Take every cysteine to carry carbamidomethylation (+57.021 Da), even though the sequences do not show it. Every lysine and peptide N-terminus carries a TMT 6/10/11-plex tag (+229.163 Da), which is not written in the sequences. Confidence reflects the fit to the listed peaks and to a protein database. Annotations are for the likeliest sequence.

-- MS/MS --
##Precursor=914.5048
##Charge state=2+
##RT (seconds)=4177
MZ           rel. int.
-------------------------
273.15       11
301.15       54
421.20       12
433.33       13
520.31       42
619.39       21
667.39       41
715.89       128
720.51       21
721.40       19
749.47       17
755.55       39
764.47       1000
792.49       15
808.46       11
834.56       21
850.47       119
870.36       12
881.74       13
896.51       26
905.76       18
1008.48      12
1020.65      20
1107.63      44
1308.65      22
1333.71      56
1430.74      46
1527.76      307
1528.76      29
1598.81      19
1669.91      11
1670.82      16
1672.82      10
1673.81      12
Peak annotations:
| m/z | ion |
|---|---|
| 433.33 | y2 |
| 520.31 | y3 |
| 619.39 | y4 |
| 720.51 | y5 |
| 834.56 | y6 |
| 1020.65 | y7 |
| 1107.63 | y8 |
| 1333.71 | y10 |
| 667.39 | y10²⁺ |
| 1430.74 | y11 |
| 715.89 | y11²⁺ |
| 1527.76 | y12 |
| 764.47 | y12²⁺ |
| 301.15 | b1 |
| 808.46 | b6 |
| 1308.65 | b10 |
| 755.55 | y12-H2O²⁺ |
| 1528.76 | y12+i |
Possible peptides:
1. APPPESWNTVSGK | near certain, 99%
Modifications: only the fixed ones
Elemental formula: C77[13C]8H132N18[15N]2O24
Monoisotopic mass: 1826.9932 Da
Mass error: +1.0 ppm
Explained intensity: 85%
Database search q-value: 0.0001
Observed mass: 1826.995 Da

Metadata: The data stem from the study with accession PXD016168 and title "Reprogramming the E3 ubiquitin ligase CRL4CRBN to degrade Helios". Sample origin: Homo sapiens. Sample conditions: run type: fraction series; strain: Jurkat; material: cells; health: T-cell acute lymphoblastic leukemia cell line; time: 4 hours; tmt channels: vehicle (DMSO) x3, ALV1 1 µM, ALV2 1 µM; fraction: 3. The protein sample was treated with trypsin for digestion. Acquired on Orbitrap Fusion Lumos with CID. MS2 resolution: low (0.5 m/z tolerance).